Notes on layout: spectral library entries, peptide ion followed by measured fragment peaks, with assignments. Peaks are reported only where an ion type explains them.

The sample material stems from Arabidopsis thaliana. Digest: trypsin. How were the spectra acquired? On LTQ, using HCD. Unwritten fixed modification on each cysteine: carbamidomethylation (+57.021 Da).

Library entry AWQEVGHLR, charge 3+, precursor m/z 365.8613
101.071 <20> imm Q
110.071 <23> imm H
159.091 <31> imm W
175.119 <67> y1
230.130 <27> a2
241.644 <13> y4^2
288.202 <32> y2
410.724 <35> y7-H2O^2
411.219 <42> y7-NH3^2
482.284 <31> y4
548.285 <100> parent^2
581.351 <18> y5
710.390 <12> y6
Confidence: high, 85%

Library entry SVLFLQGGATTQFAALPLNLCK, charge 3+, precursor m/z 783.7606
101.071 <14> imm Q
120.081 <88> imm F
129.102 <11> y1-H2O
130.086 <7> y1-NH3
147.113 <14> y1
159.113 <16> a2
187.108 <34> b2
230.114 <10> internal GAT
243.109 <11> internal QGG
282.180 <8> b3-H2O
300.192 <34> b3
307.142 <17> y2
325.187 <19> internal PLN
372.707 <16> y6^2
420.222 <9> y3
429.249 <12> y7^2
438.272 <10> internal LPLN
447.259 <15> b4
534.270 <15> y4
560.346 <10> b5
744.405 <100> y6
857.488 <15> y7
928.526 <23> y8
999.559 <18> y9
Confidence: very high, 99%

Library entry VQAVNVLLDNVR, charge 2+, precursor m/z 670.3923
175.118 <20> y1
200.139 <17> a2
211.107 <32> b2-NH3
228.134 <100> b2
299.171 <85> b3
342.201 <49> internal LLD
388.229 <30> y3
495.254 <32> b5-NH3
503.257 <22> y4
616.343 <30> y5
729.424 <58> y6
828.490 <21> y7
942.534 <55> y8
1041.600 <35> y9
1112.640 <68> y10
Confidence: very high, 99%

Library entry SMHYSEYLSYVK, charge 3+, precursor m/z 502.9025
102.055 <8> imm E
110.071 <17> imm H
129.102 <67> y1-H2O
130.086 <13> y1-NH3
136.075 <100> imm Y
147.112 <30> y1
246.181 <13> y2
251.101 <10> b4-H2O^2
356.136 <11> b3
496.276 <21> y4
519.198 <6> b4
609.364 <12> y5
717.269 <7> b6-H2O
735.272 <7> b6
Confidence: very high, 99%